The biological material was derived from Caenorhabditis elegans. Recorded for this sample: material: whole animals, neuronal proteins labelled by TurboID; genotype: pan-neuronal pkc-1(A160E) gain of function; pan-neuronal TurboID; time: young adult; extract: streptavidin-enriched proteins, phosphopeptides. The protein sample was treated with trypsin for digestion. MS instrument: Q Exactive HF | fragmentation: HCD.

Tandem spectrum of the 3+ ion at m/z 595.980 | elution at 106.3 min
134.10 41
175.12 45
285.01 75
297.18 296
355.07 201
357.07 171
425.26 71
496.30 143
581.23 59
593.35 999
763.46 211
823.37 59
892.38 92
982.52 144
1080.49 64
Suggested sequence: KAS[+79.9663]VDIESLGIPAHLR
How sure: good, 90%
Alternatives: KASVDIES[+79.9663]LGIPAHLR, speculative, 5%
Positional isomers that this scan does not fully resolve.
Modified residues: phosphorylation on S3
Calculated mass: 1784.9186 Da
Share of listed intensity explained: 82%
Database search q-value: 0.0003
Protein: glutamate synthase (NADH) (CELE_W07E11.1, K8F7V7)
Location: 1658-1673
Organism: Caenorhabditis elegans
Precursor neutral mass: 1784.918 Da
Order not shown by the fragments: K1-D5, I6-E7, S8-L9, H14-L15
What each peak is under the best match: y1 +R 175.12, y3 +HL 425.26, y4 +A 496.30, y5 +P 593.35, y5++ 297.18, y7 +GI 763.46, b5 581.23, b7 +IE 823.37, b10 +SLG 1080.49, b8-H2O 892.38, b10-H3PO4 982.52